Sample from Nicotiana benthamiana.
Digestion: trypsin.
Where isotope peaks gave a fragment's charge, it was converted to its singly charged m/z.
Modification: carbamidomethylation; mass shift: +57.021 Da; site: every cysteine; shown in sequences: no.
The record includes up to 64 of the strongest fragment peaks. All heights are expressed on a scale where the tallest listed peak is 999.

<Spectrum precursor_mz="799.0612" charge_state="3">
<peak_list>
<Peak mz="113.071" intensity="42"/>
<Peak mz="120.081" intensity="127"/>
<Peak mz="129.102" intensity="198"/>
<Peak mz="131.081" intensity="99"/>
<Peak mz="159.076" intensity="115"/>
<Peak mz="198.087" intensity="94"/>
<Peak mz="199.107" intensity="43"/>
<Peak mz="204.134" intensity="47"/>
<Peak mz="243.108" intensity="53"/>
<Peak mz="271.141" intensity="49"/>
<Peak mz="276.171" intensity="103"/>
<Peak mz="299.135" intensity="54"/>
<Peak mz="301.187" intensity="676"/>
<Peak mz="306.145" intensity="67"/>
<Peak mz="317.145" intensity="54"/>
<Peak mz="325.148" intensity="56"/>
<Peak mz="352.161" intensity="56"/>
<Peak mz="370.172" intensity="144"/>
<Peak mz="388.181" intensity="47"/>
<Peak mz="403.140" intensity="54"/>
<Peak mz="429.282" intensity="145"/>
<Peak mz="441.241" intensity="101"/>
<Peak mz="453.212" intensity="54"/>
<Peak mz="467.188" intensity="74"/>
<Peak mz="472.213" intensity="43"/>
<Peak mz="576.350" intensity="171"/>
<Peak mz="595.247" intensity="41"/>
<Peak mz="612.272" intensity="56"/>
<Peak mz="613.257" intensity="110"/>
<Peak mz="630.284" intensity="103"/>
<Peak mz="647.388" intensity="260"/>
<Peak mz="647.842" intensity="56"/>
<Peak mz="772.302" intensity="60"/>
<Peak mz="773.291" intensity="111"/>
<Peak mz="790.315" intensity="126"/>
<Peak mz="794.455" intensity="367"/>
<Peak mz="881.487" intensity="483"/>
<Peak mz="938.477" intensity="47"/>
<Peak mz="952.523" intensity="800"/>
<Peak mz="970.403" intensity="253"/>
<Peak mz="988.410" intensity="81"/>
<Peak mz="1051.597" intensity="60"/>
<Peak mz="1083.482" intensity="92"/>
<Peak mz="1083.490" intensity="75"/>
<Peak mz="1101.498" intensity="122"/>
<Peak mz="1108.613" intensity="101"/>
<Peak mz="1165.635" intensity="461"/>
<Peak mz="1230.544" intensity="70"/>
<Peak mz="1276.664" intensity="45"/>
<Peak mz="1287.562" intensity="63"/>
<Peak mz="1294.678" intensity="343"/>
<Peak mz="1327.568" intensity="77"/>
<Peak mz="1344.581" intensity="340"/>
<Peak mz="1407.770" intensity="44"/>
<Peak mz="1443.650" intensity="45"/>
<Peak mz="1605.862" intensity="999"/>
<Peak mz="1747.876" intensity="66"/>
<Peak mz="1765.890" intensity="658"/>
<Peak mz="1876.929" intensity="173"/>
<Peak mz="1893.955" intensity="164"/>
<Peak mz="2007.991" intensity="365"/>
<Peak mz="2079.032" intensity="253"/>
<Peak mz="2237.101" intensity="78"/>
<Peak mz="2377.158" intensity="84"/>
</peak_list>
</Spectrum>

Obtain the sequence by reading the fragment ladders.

Precursor m/z = 799.0612, charge = 3+, neutral mass = 2394.162 Da.

y series | from C-terminus | start H2O + H+ (19.018):
y2 204.134: +185.116 = possibly G + K
y3 301.187: +97.053 = P
y4 429.282: +128.095 = K
y5 576.350: +147.068 = F
y6 647.388: +71.038 = A
y7 794.455: +147.067 = F
y8 881.487: +87.032 = S
y9 952.523: +71.036 = A
y10 1051.597: +99.074 = V
y11 1108.613: +57.016 = G
y12 1165.635: +57.022 = G
y13 1294.678: +129.043 = E
y14 1407.770: +113.092 = L/I
y16 1605.862: +198.092 = possibly P + T
y17 1765.890: +160.028 = C(+57.02)
y18 1893.955: +128.065 = Q
y19 2007.991: +114.036 = N
y20 2079.032: +71.041 = A
y22 2237.101: +158.069 = possibly A + S, or G + T
From the final y ion to the full peptide (MH+): 158.07 = possibly A + S, or G + T

b series from the N-terminal end, starting value H+ (1.007):
b2 159.076: +158.069 = possibly A + S, or G + T
b4 317.145: +158.069 = possibly A + S, or G + T
b5 388.181: +71.036 = A
b7 630.284: +242.103 = possibly N + Q
b8 790.315: +160.031 = C(+57.02)
b10 988.410: +198.095 = possibly P + T
b11 1101.498: +113.088 = L/I
b12 1230.544: +129.046 = E
b13 1287.562: +57.018 = G
b14 1344.581: +57.019 = G
b15 1443.650: +99.069 = V

These singly charged ions give only part of the sequence: [158.069 Da][158.069 Da]ANQC[198.095 Da]LEGGVASFAFKP[185.116 Da]. Each L may be isoleucine.

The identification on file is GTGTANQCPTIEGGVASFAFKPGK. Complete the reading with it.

Gap 158.069 -> GT (158.069)
Gap 158.069 -> GT (158.069)
Gap 198.095 -> PT (198.100)
Gap 185.116 -> GK (185.116)
Whole peptide: calculated 2394.164 Da, measured 2394.162.

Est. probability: 0.99
Labelled peaks:
y2: 204.134
y3: 301.187
y4: 429.282
y5: 576.350
y6: 647.388
y7: 794.455
y8: 881.487
y9: 952.523
y10: 1051.597
y11: 1108.613
y12: 1165.635
y13: 1294.678
y13++: 647.842
y14: 1407.770
y16: 1605.862
y17: 1765.890
y18: 1893.955
y19: 2007.991
y20: 2079.032
y22: 2237.101
b2: 159.076
b4: 317.145
b5: 388.181
b7: 630.284
b8: 790.315
b10: 988.410
b11: 1101.498
b12: 1230.544
b13: 1287.562
b14: 1344.581
b15: 1443.650
y1-H2O: 129.102
y13-H2O: 1276.664
y17-H2O: 1747.876
y18-NH3: 1876.929
y18-H2O++: 938.477
b3-H2O: 198.087
b4-H2O: 299.135
b5-H2O: 370.172
b7-H2O: 612.272
b7-NH3: 613.257
b8-H2O: 772.302
b8-NH3: 773.291
b10-H2O: 970.403
b11-H2O: 1083.490
b14-NH3: 1327.568
a2: 131.081
int. PT: 199.107
int. NQ: 243.108
int. FK: 276.171
int. ASF: 306.145
int. NQC: 403.140
int. SFAF: 453.212
F immonium: 120.081